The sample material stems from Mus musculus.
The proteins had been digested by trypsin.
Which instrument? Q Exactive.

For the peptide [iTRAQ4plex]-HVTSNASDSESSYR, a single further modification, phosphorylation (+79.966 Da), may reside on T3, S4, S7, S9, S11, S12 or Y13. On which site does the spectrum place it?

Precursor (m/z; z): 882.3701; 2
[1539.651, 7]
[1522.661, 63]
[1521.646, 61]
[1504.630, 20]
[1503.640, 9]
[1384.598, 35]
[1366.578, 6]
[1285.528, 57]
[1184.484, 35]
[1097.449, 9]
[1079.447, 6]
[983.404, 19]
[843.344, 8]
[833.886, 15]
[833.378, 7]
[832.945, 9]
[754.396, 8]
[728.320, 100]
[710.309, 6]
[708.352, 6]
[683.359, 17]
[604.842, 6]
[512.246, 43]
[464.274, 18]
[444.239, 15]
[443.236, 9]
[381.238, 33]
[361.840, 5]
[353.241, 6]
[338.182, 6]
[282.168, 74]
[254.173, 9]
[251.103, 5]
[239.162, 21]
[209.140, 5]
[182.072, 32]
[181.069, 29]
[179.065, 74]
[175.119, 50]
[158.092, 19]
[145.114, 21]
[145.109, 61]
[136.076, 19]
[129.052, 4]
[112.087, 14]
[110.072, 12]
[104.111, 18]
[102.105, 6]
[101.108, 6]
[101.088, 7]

[iTRAQ4plex]-HVTSNAS[Phospho]DSESSYR, with S7 as the site. Ion(s) y6 at 728.320 and y7 at 843.344: match for S7, no match for S9. Fits S7, not S4: b5 at 683.359 and b6 at 754.396. The site that agrees with b5 at 683.359 and b6 at 754.396 is S7 and not T3.

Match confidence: 0.98
Peak labels:
728.320 y6
282.168 b1
145.109 whole tag
1285.528 y12-H3PO4
175.119 y1
512.246 y4
1384.598 y13-H3PO4
1184.484 y11-H3PO4
381.238 b2
136.076 immonium Y
158.092 y1-NH3
983.404 y9-H3PO4
464.274 b3-H2O
683.359 b5
112.087 immonium R-NH3
110.072 immonium H
254.173 a1
1097.449 y10-H3PO4
843.344 y7
754.396 b6
833.378 parent-H3PO4++
710.309 y6-H2O
353.241 a2
338.182 y2
251.103 internal SY